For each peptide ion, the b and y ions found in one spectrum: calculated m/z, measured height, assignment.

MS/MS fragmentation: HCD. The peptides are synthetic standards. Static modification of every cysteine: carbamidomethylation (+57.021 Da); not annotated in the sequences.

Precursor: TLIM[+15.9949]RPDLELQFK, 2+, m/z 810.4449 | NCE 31
147.113 4375 [y1] / 215.139 3438 [b2]
294.181 10000 [y2] / 328.223 938 [b3]
422.240 1875 [y3] / 478.765 625 [b8^2+]
535.324 3125 [y4] / 543.287 2812 [b9^2+]
599.829 938 [b10^2+] / 631.360 1250 [b5]
663.858 625 [b11^2+] / 664.366 938 [y5]
703.379 625 [y11^2+] / 759.921 625 [y12^2+]
777.451 1562 [y6] / 843.439 2188 [b7]
956.523 938 [b8] / 989.530 1875 [y8]
1085.566 5625 [b9] / 1145.631 312 [y9]
1198.650 4375 [b10] / 1326.709 5000 [b11]
1473.777 1250 [b12]

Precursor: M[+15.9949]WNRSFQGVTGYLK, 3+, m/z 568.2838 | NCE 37
147.113 10000 [y1] / 260.197 7798 [y2]
291.168 300 [y5^2+] / 302.637 1300 [b4^2+]
334.122 1300 [b2] / 346.153 1100 [b5^2+]
419.687 500 [b6^2+] / 423.260 1700 [y3]
480.282 4299 [y4] / 483.716 600 [b7^2+]
512.227 1400 [b8^2+] / 581.329 9502 [y5]
604.266 1000 [b4] / 628.343 600 [y11^2+]
640.796 300 [b11^2+] / 680.398 1500 [y6]
685.365 2900 [y12^2+] / 691.298 2700 [b5]
737.419 7500 [y7] / 778.404 1000 [y13^2+]
838.366 2900 [b6] / 865.478 1000 [y8]
966.425 600 [b7] / 1023.447 1600 [b8]
1122.515 200 [b9] / 1280.584 500 [b11]

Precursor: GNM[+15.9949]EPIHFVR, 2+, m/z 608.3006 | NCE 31
172.072 1000 [b2] / 175.119 1700 [y1]
274.187 700 [y2] / 319.107 1400 [b3]
384.729 1801 [y6^2+] / 421.256 1801 [y3]
448.150 400 [b4] / 449.251 100 [y7^2+]
522.768 1400 [y8^2+] / 558.315 2500 [y4]
579.790 300 [y9^2+] / 671.399 700 [y5]
768.452 10000 [y6] / 795.345 300 [b7]
897.494 2200 [y7] / 942.414 200 [b8]
1044.530 300 [y8]

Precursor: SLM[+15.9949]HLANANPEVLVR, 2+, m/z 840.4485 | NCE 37
175.119 2500 [y1] / 201.123 1500 [b2]
274.187 300 [y2] / 348.159 900 [b3]
387.271 800 [y3] / 485.218 1700 [b4]
486.340 1100 [y4] / 598.302 900 [b5]
666.873 400 [y12^2+] / 712.435 2600 [y6]
826.478 1300 [y7] / 897.515 1899 [y8]
968.462 300 [b9] / 1011.558 3501 [y9]
1082.595 10000 [y10] / 1195.679 4099 [y11]
1332.738 1200 [y12]

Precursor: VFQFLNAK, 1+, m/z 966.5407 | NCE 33
147.113 600 [y1] / 218.150 800 [y2]
247.144 2000 [b2] / 332.193 4399 [y3]
375.203 10000 [b3] / 445.277 2700 [y4]
522.271 3601 [b4] / 592.345 2900 [y5]
635.355 1000 [b5] / 720.404 800 [y6]
749.398 600 [b6] / 820.435 1100 [b7]
867.472 900 [y7]